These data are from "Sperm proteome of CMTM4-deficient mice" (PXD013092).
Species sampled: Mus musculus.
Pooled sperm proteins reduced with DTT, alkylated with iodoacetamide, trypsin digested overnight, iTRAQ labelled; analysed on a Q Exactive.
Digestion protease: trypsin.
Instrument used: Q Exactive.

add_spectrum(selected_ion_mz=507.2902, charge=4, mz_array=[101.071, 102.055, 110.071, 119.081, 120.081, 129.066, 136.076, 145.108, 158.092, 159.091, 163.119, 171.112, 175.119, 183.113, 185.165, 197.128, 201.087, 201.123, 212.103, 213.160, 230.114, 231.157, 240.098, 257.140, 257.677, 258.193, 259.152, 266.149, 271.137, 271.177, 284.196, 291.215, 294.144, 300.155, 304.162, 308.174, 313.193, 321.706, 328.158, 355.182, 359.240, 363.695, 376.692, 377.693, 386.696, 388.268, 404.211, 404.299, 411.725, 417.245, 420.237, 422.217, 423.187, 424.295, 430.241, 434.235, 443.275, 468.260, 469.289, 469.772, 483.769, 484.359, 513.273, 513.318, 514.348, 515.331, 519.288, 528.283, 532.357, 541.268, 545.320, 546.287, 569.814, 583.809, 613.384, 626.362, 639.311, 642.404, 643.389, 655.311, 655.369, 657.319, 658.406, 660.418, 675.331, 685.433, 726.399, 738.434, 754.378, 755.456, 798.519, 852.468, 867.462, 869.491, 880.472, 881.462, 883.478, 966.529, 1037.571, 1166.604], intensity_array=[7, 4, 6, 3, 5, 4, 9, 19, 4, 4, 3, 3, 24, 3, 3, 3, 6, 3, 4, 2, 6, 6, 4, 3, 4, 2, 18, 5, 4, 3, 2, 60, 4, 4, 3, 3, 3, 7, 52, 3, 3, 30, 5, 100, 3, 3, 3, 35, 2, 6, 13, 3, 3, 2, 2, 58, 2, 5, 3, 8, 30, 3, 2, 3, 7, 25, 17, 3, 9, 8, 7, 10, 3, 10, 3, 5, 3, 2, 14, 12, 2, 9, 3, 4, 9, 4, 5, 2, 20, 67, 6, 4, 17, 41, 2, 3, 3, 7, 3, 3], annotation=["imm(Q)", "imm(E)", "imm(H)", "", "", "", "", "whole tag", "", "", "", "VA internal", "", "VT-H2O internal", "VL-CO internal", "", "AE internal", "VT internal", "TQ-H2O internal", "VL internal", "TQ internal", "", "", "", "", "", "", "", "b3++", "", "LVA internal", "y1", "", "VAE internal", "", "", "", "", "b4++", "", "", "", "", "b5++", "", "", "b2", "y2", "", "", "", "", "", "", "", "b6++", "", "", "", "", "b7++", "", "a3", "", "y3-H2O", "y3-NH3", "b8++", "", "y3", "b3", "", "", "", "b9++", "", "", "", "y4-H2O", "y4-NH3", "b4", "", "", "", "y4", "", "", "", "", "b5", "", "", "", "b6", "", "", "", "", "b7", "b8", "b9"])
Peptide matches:
1. (itraq4)-MQHNVLVAEVTQQLK(itraq4) (confidence 99%)
Formula: C83[13C]6H152N24[15N]2O25S
Precursor mass error: +1.6 ppm
Share of listed intensity explained: 58%
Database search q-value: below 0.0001
Measured neutral mass: 2025.132 Da